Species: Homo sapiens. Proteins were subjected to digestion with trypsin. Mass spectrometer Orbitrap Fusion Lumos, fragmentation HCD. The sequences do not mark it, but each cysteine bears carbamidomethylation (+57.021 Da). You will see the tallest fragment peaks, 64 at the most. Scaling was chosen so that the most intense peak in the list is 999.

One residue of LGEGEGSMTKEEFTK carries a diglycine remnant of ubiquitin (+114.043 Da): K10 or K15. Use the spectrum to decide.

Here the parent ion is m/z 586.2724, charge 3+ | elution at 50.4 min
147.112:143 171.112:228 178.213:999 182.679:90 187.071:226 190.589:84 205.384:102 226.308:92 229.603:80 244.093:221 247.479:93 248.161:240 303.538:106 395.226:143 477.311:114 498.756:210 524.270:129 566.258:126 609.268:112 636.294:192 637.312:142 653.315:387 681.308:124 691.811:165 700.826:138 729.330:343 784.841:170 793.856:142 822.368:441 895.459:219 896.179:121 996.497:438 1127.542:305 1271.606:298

The location is K10: LGEGEGSMTK[+114.0429]EEFTK. Evidence: y2 at 248.161, y3 at 395.226 and y5 at 653.315. Fits K10. Does not fit K15.

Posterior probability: 99%
Explained peaks: [(147.112, "y1"), (171.112, "b2"), (187.071, "int GE"), (244.093, "int GEG"), (248.161, "y2"), (395.226, "y3"), (498.756, "y7 2+"), (524.270, "y4"), (636.294, "y10 2+"), (653.315, "y5"), (691.811, "y11-H2O 2+"), (700.826, "y11 2+"), (729.330, "y12 2+"), (784.841, "y13-H2O 2+"), (793.856, "y13 2+"), (822.368, "y14 2+"), (895.459, "y6"), (996.497, "y7"), (1127.542, "y8"), (1271.606, "y10")]